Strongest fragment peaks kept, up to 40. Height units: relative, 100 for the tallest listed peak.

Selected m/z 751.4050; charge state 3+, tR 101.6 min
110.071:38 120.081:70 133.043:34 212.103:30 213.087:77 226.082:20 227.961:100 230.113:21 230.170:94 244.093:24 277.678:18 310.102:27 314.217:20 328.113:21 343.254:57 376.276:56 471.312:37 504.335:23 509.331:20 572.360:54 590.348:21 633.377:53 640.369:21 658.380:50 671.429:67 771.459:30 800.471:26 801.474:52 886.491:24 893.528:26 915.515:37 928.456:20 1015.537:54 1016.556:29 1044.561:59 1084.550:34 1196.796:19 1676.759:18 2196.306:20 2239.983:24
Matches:
* (tmt)-LPSMLDEC(cam)LAFLEQK(tmt) [99%]
Elemental formula: C95[13C]8H168N20[15N]2O29S2 | Matched intensity: 40% | From protein: Dolichyl-phosphate beta-glucosyltransferase (wol, Q9VLQ1) | Neutral mass: 2251.193 Da
Explained peaks: {"cleaved tag": 230.170, "Imm-F": 120.081, "b1+": 343.254, "y1+": 376.276, "b7+": 1015.537, "y3+": 633.377, "b4+": 658.380, "Imm-C(cam)": 133.043, "b5+": 771.459, "y5+": 893.528, "b6+": 886.491, "y2+": 504.335, "b4-H2O+": 640.369, "b3-H2O+": 509.331}

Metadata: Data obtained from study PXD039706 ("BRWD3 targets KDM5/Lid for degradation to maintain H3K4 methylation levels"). The sample material stems from Drosophila melanogaster. Conditions of this sample: material: embryos; time: 18-24 h after egg laying; extract: anti-HA immunoprecipitation; mixed conditions: BRWD3-HA IP and Oregon-R control IP, 3 replicates each. Enzymatic digestion was performed using trypsin. Fragmentation was carried out by HCD, with Orbitrap Fusion as the instrument.